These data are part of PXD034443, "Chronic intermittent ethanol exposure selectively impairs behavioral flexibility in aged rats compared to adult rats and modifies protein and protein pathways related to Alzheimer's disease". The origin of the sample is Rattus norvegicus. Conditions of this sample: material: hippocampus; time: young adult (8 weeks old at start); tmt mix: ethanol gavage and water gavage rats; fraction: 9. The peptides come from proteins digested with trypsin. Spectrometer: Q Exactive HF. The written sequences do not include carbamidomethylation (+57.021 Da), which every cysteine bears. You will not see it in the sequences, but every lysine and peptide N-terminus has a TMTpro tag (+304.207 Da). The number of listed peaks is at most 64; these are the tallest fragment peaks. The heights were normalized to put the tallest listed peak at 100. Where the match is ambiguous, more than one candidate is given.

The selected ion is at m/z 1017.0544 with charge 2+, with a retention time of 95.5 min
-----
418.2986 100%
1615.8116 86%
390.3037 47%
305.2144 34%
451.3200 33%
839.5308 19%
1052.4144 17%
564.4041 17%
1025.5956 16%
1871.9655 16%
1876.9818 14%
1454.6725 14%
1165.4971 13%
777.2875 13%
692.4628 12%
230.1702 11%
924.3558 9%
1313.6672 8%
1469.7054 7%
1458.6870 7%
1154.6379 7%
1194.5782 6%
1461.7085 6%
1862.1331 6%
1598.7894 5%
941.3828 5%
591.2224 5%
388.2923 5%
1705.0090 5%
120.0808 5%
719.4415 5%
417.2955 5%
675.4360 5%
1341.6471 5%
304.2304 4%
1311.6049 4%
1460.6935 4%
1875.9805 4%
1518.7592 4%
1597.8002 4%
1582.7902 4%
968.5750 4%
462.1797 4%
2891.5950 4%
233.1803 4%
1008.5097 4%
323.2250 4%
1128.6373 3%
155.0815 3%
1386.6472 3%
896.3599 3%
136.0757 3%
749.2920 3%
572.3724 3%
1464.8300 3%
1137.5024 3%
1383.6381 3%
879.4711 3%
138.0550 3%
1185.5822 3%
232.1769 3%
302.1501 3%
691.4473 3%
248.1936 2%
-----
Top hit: IPGFCEGEFQIK [99%]
Modified residues: only the fixed ones; Formula: C81[13C]14H147N17[15N]4O25S; Theoretical neutral mass: 2032.0949 Da; Precursor error: -0.3 ppm; Share of listed intensity explained: 67%; Taxon: Rattus norvegicus; Measured neutral mass: 2032.094 Da; Order not shown by the fragments: none
Labelled peaks: y1 (451.3200); y2 (564.4041); y3 (692.4628); y4 (839.5308); y5 (968.5750); y6 (1025.5956); y7 (1154.6379); y10 (1518.7592); y11 (1615.8116); b1 (418.2986); b3 (572.3724); b4 (719.4415); b5 (879.4711); b6 (1008.5097); b8 (1194.5782); b9 (1341.6471); b10 (1469.7054); b11 (1582.7902); y3-NH3 (675.4360); y11-H2O (1597.8002); y11-NH3 (1598.7894); a1 (390.3037); a4 (691.4473); PG internal (155.0815); PGF internal (302.1501); PGFC internal (462.1797); PGFCE internal (591.2224); immonium F (120.0808); whole tag (305.2144)